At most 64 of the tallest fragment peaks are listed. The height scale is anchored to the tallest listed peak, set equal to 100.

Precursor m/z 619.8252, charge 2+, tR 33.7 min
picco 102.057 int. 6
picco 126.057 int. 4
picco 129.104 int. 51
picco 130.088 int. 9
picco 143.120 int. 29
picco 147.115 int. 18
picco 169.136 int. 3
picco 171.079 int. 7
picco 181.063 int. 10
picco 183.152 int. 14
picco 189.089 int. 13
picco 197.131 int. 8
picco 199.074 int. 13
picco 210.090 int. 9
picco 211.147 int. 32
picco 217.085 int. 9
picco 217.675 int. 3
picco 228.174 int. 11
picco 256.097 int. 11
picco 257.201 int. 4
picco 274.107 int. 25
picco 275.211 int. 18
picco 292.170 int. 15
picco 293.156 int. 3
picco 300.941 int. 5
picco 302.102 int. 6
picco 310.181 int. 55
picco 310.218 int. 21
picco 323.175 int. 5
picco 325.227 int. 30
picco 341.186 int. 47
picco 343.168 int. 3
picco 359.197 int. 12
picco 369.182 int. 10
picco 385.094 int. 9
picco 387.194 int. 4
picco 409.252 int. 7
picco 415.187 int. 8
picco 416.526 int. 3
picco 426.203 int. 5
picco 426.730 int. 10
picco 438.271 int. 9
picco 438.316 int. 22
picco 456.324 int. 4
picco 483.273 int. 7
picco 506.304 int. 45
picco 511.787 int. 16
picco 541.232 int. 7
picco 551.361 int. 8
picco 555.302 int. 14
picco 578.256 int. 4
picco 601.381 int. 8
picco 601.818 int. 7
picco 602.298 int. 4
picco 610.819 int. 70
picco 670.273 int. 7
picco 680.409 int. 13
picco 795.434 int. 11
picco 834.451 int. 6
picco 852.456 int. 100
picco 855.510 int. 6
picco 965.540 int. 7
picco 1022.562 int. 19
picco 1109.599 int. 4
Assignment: ESGLGDEIYKK (50%) / ESGIGDEIYKK (50%)
Leucine and isoleucine cannot be told apart here.
Assigned peaks under the best match: a1 = 102.057, y1-H2O = 129.104, y1-NH3 = 130.088, y1 = 147.115, a2 = 189.089, b2-H2O = 199.074, b2 = 217.085, b3-H2O = 256.097, y2-H2O = 257.201, b3 = 274.107, y2 = 275.211, int(YK) = 292.170, int(GDE) = 302.102, int(GLGD) = 343.168, a4 = 359.197, b4-H2O = 369.182, b4 = 387.194, int(LGDE) = 415.187, b5-H2O = 426.203, y7 2+ = 426.730, y3 = 438.271, y8 2+ = 483.273, y9 2+ = 511.787, b6-H2O = 541.232, y4 = 551.361, y10 2+ = 555.302, parent-H2O 2+ = 610.819, b7-H2O = 670.273, y5 = 680.409, y6 = 795.434, y7-H2O = 834.451, y7 = 852.456, y8 = 965.540, y9 = 1022.562, y10 = 1109.599

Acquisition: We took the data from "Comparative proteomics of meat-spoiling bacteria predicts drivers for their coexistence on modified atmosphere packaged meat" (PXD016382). Conditions of this sample: material: bacterial cells; medium: meat simulation medium; time: exponential growth phase. Peptides were produced with trypsin as the protease. Run on Q Exactive HF-X, fragmented with HCD.